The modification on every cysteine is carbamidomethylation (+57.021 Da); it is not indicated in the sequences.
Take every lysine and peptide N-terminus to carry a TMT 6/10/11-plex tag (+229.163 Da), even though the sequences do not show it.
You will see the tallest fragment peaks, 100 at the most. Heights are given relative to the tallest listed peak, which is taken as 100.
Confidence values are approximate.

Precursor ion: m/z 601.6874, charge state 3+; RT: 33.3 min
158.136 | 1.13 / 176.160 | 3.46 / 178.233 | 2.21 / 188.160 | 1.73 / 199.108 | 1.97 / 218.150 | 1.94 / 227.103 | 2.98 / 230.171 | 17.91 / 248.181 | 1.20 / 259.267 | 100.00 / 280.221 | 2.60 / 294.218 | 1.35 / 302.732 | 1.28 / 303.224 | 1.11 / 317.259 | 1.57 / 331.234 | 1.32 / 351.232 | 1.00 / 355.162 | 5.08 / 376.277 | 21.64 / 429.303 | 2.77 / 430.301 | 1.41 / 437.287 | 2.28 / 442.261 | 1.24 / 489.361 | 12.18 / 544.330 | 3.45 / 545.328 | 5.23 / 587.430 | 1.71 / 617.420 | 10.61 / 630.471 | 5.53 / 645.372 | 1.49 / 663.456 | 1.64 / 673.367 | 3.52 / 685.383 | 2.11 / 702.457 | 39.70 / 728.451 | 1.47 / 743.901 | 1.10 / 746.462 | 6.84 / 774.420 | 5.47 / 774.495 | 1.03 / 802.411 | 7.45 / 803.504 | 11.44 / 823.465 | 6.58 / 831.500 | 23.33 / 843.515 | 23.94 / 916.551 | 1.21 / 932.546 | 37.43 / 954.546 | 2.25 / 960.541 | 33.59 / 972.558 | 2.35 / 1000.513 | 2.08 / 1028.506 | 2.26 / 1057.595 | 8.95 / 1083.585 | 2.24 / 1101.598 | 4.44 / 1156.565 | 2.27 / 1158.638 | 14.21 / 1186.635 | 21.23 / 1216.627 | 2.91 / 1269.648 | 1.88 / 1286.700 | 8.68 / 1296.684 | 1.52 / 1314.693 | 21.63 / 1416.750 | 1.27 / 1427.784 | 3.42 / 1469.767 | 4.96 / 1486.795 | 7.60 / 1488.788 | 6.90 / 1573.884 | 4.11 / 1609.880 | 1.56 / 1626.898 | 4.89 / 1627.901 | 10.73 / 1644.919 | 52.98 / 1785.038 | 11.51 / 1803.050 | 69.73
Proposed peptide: KDEEPEQIK
Probability correct: 99%
Chemical formula: C71[13C]12H138N15[15N]3O25; Monoisotopic mass: 1802.0394 Da; Intensity explained: 58%; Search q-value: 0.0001; Neutral mass: 1802.040 Da; Order not fixed by the main ion series: none
Annotation: 230.171 whole tag; 294.218 b(1)++; 355.162 PEQ internal; 376.277 y(1); 489.361 y(2); 587.430 b(1); 617.420 y(3); 702.457 b(2); 728.451 y(4)-H2O; 746.462 y(4); 803.504 a(3); 831.500 b(3); 843.515 y(5); 932.546 a(4); 954.546 y(6)-H2O; 960.541 b(4); 972.558 y(6); 1057.595 b(5); 1083.585 y(7)-H2O; 1101.598 y(7); 1158.638 a(6); 1186.635 b(6); 1216.627 y(8); 1286.700 a(7); 1296.684 b(7)-H2O; 1314.693 b(7); 1427.784 b(8); 1803.050 precursor

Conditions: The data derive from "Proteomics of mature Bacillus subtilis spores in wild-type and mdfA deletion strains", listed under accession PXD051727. The sample was taken from Bacillus subtilis PY79. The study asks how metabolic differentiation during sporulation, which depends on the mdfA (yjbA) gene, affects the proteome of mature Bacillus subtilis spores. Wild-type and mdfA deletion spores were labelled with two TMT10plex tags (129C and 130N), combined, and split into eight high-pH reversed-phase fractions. Enzyme used for proteolysis: trypsin. Acquisition was done on Orbitrap Fusion.